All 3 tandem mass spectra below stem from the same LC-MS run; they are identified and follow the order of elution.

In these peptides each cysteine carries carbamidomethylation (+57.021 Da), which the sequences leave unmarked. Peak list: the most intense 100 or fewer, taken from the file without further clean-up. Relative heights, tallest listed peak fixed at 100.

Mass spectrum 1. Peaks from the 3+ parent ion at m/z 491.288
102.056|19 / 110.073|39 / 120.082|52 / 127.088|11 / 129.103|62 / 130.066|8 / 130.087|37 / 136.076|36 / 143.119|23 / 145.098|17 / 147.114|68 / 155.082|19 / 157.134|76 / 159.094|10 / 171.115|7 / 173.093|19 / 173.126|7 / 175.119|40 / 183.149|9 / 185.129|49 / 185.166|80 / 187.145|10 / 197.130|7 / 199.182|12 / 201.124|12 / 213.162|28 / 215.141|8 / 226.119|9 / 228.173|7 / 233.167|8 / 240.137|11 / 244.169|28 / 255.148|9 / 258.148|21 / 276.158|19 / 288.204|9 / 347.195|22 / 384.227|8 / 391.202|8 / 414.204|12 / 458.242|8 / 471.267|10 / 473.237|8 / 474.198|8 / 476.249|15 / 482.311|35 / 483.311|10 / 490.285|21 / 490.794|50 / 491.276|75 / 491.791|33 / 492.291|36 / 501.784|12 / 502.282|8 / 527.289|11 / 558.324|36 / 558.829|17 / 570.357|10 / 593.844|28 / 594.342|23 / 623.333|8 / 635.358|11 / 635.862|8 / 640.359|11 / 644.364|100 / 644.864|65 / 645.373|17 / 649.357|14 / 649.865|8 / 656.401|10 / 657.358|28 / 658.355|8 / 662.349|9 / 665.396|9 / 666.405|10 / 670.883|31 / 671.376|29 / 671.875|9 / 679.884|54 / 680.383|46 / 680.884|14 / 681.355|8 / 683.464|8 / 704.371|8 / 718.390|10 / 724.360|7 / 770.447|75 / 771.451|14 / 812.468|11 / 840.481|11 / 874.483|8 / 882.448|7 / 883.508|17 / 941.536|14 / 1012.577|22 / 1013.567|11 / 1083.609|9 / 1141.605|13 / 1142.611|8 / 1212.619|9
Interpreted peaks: 147.11 y1 +K, 276.16 y2 +E, 347.20 y3 +A, 874.48 y7, 501.78 y8²⁺ +Q, 558.32 y9²⁺ +L, 593.84 y10²⁺ +A, 644.36 y11²⁺ +T, 679.88 y12²⁺ +A, 185.13 b2 +LA, 129.10 y1-H2O, 130.09 y1-NH3, 258.15 y2-H2O, 130.07 y2-NH3²⁺, 635.36 y11-H2O²⁺, 670.88 y12-H2O²⁺, 671.38 y12-NH3²⁺, 157.13 a2, 102.06 immonium E, 502.28 y8²⁺+i, 558.83 y9²⁺+i, 594.34 y10²⁺+i, 635.86 y11-H2O²⁺+i, 644.86 y11²⁺+i, 671.88 y12-NH3²⁺+i, 680.38 y12²⁺+i, 680.88 y12²⁺+2i
Top candidate: LATALQK(+28.03)LEEAEK
Certainty: probable, 85%
Competing matches: none in contention
Explained intensity: 41%; Residues the ladder does not order: K7-E10

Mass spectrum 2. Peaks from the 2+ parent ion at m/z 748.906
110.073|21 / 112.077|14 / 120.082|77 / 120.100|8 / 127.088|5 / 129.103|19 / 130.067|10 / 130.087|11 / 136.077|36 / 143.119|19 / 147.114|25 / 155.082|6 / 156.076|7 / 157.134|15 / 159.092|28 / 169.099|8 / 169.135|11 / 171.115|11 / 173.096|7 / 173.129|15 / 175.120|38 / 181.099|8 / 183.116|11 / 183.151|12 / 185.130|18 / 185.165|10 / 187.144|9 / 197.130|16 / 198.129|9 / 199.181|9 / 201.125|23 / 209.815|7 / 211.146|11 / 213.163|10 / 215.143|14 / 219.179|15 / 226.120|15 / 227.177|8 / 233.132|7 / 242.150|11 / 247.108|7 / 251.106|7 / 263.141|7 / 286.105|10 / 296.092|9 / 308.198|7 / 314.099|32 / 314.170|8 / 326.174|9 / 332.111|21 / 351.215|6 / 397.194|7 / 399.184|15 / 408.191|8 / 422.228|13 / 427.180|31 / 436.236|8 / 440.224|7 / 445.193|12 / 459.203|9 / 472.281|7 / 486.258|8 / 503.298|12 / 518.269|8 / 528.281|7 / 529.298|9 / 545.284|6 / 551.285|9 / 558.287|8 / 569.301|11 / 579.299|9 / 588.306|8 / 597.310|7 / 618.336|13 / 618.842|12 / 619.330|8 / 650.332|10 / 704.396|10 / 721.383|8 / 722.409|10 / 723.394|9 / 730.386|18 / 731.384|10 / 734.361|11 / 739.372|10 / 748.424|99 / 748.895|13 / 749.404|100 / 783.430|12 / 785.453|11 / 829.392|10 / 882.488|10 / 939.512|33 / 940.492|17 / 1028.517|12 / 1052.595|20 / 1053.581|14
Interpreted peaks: 147.11 y1 +K, 422.23 y4 +SST, 569.30 y5 +F, 783.43 y7 +TL, 882.49 y8 +V, 939.51 y9 +G, 1052.60 y10 +I, 332.11 b3 +(+27.99)-ESS, 445.19 b4 +I, 558.29 b5 +I, 129.10 y1-H2O, 130.09 y1-NH3, 551.29 y5-H2O, 618.34 y12-NH3²⁺, 314.10 b3-H2O, 427.18 b4-H2O, 120.08 immonium F, 618.84 y12-NH3²⁺+i
Top candidate: (+27.99)-ESSIIGVTLFSSTK
Certainty: probable, 85%
Competing matches: none in contention
Explained intensity: 26%; Residues the ladder does not order: E1-S3, T8-L9, S11-T13

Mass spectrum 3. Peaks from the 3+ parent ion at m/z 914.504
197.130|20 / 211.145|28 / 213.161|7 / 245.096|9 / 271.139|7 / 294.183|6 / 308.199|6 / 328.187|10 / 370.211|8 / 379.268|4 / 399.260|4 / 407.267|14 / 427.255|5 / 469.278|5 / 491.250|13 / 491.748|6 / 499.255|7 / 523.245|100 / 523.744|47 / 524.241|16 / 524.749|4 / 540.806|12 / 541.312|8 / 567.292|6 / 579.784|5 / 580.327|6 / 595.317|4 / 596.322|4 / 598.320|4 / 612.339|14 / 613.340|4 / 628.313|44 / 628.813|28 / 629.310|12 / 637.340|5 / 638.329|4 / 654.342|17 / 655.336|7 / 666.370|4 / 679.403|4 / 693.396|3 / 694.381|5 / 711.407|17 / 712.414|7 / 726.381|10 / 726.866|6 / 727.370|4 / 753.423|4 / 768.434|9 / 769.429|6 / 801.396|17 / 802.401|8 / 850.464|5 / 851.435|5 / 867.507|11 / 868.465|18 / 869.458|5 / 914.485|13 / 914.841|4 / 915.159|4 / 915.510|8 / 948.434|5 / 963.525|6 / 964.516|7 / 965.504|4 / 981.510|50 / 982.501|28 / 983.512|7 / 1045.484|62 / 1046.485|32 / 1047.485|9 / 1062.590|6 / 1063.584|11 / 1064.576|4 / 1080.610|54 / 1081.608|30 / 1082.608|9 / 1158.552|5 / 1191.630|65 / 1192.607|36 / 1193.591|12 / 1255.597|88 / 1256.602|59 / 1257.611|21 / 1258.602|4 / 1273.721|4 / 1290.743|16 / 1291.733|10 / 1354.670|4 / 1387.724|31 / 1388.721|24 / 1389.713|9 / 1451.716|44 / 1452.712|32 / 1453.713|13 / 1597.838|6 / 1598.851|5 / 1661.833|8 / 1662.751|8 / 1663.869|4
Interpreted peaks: 567.29 y5, 801.40 y7 +FS, 948.43 y8 +M(+15.99), 1045.48 y9 +P, 523.25 y9²⁺, 1158.55 y10 +L, 579.78 y10²⁺, 1255.60 y11 +P, 628.31 y11²⁺, 1354.67 y12 +V, 1451.72 y13 +P, 726.38 y13²⁺, 213.16 b2 +LV, 328.19 b3 +D, 427.26 b4 +V, 612.34 b6 +GQ, 711.41 b7 +V, 768.43 b8 +G, 867.51 b9 +V, 1080.61 b11 +NV, 1290.74 b13 +PI, 595.32 b6-NH3, 693.40 b7-H2O, 694.38 b7-NH3, 850.46 b9-NH3, 963.53 b10-H2O, 964.52 b10-NH3, 1062.59 b11-H2O, 1063.58 b11-NH3, 1273.72 b13-NH3, 399.26 a4, 197.13 internal-VP, 211.15 internal-PI, 245.10 internal-PM(+15.99), 271.14 internal-GVN, 294.18 internal-PVP, 308.20 internal-PIP, 370.21 internal-VGVN, 407.27 internal-VPIP, 523.74 y9²⁺+i, 524.24 y9²⁺+2i, 613.34 b6+i, 628.81 y11²⁺+i, 629.31 y11²⁺+2i, 712.41 b7+i, 802.40 y7+i, 1046.49 y9+i, 1047.49 y9+2i, 1081.61 b11+i, 1082.61 b11+2i, 1256.60 y11+i, 1257.61 y11+2i, 1452.71 y13+i, 1453.71 y13+2i
Top candidate: LVDVGQVGVNVPIPVPLPM(+15.99)FSFTGSR
Certainty: secure, 98%
Competing matches: none in contention
Explained intensity: 67%; Residues the ladder does not order: L1-V2, G5-Q6, N10-V11, P12-I13, F20-S21, F22-R26

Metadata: The sample is from Homo sapiens. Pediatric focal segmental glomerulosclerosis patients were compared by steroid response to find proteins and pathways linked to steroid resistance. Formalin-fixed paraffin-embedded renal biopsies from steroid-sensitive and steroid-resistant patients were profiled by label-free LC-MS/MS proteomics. Recorded for this sample: material: kidney biopsy, formalin-fixed paraffin-embedded; clinical group: focal segmental glomerulosclerosis (children). Proteolytic enzyme: trypsin. Spectra from Q Exactive HF, fragmentation method HCD.